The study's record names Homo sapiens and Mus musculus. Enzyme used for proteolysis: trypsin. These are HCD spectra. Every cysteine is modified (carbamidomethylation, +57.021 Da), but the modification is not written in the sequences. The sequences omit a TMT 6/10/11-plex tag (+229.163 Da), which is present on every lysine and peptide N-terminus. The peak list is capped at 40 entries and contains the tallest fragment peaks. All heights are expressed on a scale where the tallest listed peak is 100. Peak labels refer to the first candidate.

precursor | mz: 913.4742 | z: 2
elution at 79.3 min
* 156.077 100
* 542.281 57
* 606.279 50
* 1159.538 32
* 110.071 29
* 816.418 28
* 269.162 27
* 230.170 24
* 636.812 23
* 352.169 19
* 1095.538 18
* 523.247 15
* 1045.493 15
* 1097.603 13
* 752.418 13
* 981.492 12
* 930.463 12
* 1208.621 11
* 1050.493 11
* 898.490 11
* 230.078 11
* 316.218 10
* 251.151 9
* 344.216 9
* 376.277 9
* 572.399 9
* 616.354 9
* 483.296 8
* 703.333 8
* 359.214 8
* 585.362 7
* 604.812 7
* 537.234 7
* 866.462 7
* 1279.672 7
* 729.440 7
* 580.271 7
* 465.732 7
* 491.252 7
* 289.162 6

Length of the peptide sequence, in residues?
A total of 14 residues.

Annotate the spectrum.
156.077 y1
269.162 y2
483.296 y4
344.216 b1
491.252 b2
606.279 b3
703.333 b4
816.418 b5
930.463 b6
1045.493 b7
1159.538 b8
251.151 y2-H2O
542.281 b3-CH4SO
752.418 b5-CH4SO
866.462 b6-CH4SO
981.492 b7-CH4SO
1095.538 b8-CH4SO
1208.621 b9-CH4SO
316.218 a1
230.078 ND internal
110.071 Imm-H
230.170 cleaved tag

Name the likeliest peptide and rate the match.
#1 NM[+15.9949]DPLNDNIATLLH, probability 90%

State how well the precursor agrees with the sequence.
m/z calculated: 913.4694. Resulting error: +5.2 ppm.